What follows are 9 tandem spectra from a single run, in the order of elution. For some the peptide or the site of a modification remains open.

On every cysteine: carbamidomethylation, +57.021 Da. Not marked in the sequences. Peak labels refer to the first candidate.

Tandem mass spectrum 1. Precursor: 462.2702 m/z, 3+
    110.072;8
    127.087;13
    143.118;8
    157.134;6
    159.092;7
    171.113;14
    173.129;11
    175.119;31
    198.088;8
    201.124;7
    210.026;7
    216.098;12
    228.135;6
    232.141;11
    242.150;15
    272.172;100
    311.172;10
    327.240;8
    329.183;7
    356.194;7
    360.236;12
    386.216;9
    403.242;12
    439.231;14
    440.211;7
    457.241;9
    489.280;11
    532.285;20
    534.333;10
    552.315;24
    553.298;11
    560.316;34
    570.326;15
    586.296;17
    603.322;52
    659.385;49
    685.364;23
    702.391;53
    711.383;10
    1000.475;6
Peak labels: 143.118 a2; 171.113 b2; 175.119 y1; 198.088 internal NT-H2O; 216.098 internal NT; 228.135 internal IN; 232.141 y2; 242.150 b3; 311.172 internal INT-H2O; 329.183 internal INT; 356.194 internal GAIN; 386.216 y3-NH3; 403.242 y3; 532.285 y4; 552.315 b6-H2O; 553.298 b6-NH3; 570.326 b6; 586.296 y5-NH3; 603.322 y5; 685.364 y6-NH3; 702.391 y6
Best hit: IGAINTIVAEK[+43.0058]GR (0.90)

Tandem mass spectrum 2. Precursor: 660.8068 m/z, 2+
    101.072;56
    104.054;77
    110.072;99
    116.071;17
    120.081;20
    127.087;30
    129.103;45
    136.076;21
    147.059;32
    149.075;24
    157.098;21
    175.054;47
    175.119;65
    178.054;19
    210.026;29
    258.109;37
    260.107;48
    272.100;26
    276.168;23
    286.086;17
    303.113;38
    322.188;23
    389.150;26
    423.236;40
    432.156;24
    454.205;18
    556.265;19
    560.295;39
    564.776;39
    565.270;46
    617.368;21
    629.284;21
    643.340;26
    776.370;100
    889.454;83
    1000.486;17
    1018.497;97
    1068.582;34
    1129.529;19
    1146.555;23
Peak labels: 101.072 immonium Q; 104.054 immonium M; 110.072 immonium H; 120.081 immonium F; 147.059 a1; 175.054 b1; 175.119 y1; 258.109 internal QE; 286.086 b2-NH3; 303.113 b2; 322.188 y2; 423.236 y3; 432.156 b3; 560.295 y4; 564.776 y9-H2O++; 565.270 y9-NH3++; 776.370 y6; 889.454 y7; 1000.486 y8-H2O; 1018.497 y8; 1129.529 y9-NH3; 1146.555 y9
Best hit: [+43.0058]-MQELDTHTFR (0.90)

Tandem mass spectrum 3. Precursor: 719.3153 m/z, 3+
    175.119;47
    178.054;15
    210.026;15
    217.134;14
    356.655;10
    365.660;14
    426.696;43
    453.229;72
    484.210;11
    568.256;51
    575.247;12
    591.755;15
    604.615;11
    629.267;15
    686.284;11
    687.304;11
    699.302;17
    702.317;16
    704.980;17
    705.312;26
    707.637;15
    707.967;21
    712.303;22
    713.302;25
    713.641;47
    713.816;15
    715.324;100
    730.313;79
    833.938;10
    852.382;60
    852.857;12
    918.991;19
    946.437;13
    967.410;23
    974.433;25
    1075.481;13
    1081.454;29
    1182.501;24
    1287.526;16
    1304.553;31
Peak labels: 175.119 y1; 356.655 b6-H2O++; 365.660 b6++; 426.696 y6++; 453.229 y3; 484.210 y7++; 568.256 y4; 575.247 internal PFTND; 591.755 y9++; 604.615 y14+++; 629.267 b5; 702.317 a6; 712.303 b6-H2O; 713.641 p-NH3+++; 713.816 y11++; 715.324 y5; 730.313 b6; 852.382 y6; 946.437 a8; 967.410 y7; 974.433 b8; 1075.481 b9; 1081.454 y8; 1182.501 y9; 1287.526 b11-NH3; 1304.553 b11
Best hit: [+43.0058]-GEDRQTPFTNDHFDFMR (0.80)

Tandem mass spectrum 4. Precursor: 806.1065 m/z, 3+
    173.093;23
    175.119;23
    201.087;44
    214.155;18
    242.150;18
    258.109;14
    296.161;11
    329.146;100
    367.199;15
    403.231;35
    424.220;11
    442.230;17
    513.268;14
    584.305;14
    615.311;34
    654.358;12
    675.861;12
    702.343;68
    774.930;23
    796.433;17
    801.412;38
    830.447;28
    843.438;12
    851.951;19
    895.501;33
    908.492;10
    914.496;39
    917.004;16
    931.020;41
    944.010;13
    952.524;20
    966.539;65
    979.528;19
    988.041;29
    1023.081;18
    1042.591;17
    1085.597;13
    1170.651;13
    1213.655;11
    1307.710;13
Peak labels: 173.093 a2; 175.119 y1; 201.087 b2; 214.155 internal QI-CO; 242.150 internal QI; 258.109 internal EQ; 329.146 b3; 403.231 y3; 424.220 b4-H2O; 442.230 b4; 513.268 b5; 584.305 b6; 615.311 y5; 675.861 y11++; 702.343 y6; 796.433 y14++; 801.412 y7; 851.951 y15-NH3++; 908.492 y16-NH3++; 914.496 y8; 917.004 y16++; 944.010 y17-NH3++; 952.524 y17++; 979.528 y18-NH3++; 988.041 y18++; 1085.597 y9; 1213.655 y10
Best hit: AEQIAALQGLAHQK[+43.0058]LVSPDVER (0.50)

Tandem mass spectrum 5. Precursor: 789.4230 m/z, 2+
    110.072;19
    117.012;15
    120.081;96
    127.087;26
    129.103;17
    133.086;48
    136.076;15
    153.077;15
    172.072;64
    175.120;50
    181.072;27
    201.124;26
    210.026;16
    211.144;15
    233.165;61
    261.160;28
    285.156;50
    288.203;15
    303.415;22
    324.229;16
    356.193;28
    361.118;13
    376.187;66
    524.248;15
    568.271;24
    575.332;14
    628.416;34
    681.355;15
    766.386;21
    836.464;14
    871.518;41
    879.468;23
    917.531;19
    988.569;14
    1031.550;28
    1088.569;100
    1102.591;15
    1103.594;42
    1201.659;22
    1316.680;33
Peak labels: 120.081 immonium F; 175.120 y1; 233.165 a2; 261.160 b2; 288.203 y2; 376.187 b3; 628.416 y6; 871.518 y8; 1031.550 y9; 1088.569 y10; 1201.659 y11; 1316.680 y12
Best hit: FLDIGCGWGGLIIR as its M+1 isotope (0.99)

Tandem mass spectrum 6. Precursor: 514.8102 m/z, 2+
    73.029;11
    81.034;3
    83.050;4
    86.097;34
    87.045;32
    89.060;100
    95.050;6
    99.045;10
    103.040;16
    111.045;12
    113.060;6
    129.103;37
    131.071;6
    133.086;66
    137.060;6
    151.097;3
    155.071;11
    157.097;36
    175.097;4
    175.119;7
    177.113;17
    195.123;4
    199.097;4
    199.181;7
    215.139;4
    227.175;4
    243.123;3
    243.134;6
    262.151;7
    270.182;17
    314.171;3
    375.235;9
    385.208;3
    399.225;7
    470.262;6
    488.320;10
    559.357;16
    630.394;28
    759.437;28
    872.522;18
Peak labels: 86.097 immonium L/I; 129.103 a1; 157.097 b1; 175.119 y1; 199.181 internal IL-CO; 215.139 internal LE-CO; 227.175 internal IL; 243.134 internal LE; 262.151 y2; 270.182 b2; 314.171 internal LEA; 375.235 y3; 385.208 internal LEAA; 399.225 b3; 470.262 b4; 488.320 y4; 559.357 y5; 630.394 y6; 759.437 y7; 872.522 y8
Best hit: [+43.0058]-ILEAAILSR (0.90)

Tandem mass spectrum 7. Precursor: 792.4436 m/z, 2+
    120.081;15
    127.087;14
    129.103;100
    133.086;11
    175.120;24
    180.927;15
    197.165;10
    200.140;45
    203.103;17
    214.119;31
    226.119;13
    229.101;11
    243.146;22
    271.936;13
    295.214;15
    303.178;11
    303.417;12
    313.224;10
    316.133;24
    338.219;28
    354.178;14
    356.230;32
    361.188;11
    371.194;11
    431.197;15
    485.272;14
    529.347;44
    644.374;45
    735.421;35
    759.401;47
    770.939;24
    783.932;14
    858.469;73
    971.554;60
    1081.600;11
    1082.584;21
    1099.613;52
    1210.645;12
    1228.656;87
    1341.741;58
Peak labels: 175.120 y1; 226.119 b2-NH3; 243.146 b2; 303.178 y2; 338.219 b3-H2O; 356.230 b3; 371.194 internal LEQ; 485.272 b4; 529.347 y4; 644.374 y5; 735.421 y12++; 759.401 y6; 783.932 p-NH3++; 858.469 y7; 971.554 y8; 1081.600 y9-H2O; 1082.584 y9-NH3; 1099.613 y9; 1210.645 y10-H2O; 1228.656 y10; 1341.741 y11
Best hit: [+43.0058]-AKLEQLVDDLIQR (0.70) / AK[+43.0058]LEQLVDDLIQR (0.20)

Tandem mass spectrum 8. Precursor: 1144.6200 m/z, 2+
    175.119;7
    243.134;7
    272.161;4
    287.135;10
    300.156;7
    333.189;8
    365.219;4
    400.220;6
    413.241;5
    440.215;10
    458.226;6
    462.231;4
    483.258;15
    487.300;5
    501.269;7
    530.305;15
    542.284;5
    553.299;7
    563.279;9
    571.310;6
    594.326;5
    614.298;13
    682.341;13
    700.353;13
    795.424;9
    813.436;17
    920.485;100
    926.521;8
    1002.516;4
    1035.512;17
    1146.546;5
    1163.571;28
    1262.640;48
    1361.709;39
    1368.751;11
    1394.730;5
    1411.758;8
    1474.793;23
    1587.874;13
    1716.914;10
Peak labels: 175.119 y1; 243.134 internal LE; 272.161 b3; 300.156 internal LEG; 333.189 y3; 413.241 internal LEGL; 440.215 b5-H2O; 458.226 b5; 462.231 y4; 553.299 b6-H2O; 563.279 y5; 571.310 b6; 682.341 b7-H2O; 700.353 b7; 795.424 b8-H2O; 813.436 b8; 920.485 y8; 926.521 b9; 1035.512 y9; 1146.546 y10-NH3; 1163.571 y10; 1262.640 y11; 1361.709 y12; 1474.793 y13; 1587.874 y14; 1716.914 y15
Best hit: SALEGLELLVVQDPFLTETGR as its M+1 isotope (0.99)

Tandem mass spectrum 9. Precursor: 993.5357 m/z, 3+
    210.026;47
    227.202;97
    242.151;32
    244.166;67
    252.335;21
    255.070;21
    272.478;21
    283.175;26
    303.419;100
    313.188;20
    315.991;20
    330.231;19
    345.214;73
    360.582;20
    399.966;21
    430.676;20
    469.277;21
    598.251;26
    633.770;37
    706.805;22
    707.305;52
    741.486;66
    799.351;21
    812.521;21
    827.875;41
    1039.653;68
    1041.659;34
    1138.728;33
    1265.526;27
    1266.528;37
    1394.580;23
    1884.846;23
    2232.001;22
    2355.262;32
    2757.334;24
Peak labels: 242.151 internal LAG; 244.166 y2; 313.188 internal LAGA; 345.214 y3; 741.486 y7; 812.521 y8; 1039.653 y11; 1138.728 y12; 1265.526 b13; 1266.528 b13 13C; 1394.580 b14-H2O
Best hit: YDNEDSGAGTALAFLAGAIVGAVAGILLTPK as its M+3 isotope (0.60)

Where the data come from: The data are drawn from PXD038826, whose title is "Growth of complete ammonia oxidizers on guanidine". Sampled organism(s): Candidatus Nitrospira inopinata. Digested with trypsin. Note that the data were acquired on Q Exactive HF with HCD fragmentation.